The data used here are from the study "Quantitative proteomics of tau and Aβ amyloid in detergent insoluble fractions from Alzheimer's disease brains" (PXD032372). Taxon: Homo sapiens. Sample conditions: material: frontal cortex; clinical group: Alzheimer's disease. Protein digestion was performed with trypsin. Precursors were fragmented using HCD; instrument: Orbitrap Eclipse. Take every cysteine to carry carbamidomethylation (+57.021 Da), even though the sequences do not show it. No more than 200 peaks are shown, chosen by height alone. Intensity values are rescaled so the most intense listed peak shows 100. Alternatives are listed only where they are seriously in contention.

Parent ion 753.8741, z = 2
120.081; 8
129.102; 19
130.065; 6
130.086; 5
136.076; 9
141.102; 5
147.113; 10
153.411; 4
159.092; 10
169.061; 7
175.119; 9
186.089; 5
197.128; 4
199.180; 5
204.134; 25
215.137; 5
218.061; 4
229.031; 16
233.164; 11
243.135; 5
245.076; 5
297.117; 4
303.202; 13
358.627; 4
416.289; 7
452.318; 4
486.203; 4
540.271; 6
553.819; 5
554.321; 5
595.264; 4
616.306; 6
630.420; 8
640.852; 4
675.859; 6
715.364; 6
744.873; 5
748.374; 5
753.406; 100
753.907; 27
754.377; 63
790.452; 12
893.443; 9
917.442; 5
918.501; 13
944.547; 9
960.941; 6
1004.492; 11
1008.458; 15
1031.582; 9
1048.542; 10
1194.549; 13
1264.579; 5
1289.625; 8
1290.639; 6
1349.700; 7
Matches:
1. GSSDELQCTLLVGK (confident, 99%)
Theoretical neutral mass: 1505.7396 Da
Precursor error: -3.9 ppm
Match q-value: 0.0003
Source protein: RIMS-binding protein 2 (RIMBP2, O15034)
Position in protein: 375-388
Taxon: Homo sapiens
Residues whose order the peaks leave open: G1-E5, T9-L10
Fragment annotation:
147.113 y1
204.134 y2
303.202 y3
416.289 y4
630.420 y6
790.452 y7
918.501 y8
1031.582 y9
129.102 y1-H2O
130.086 y1-NH3
744.873 prec-H2O++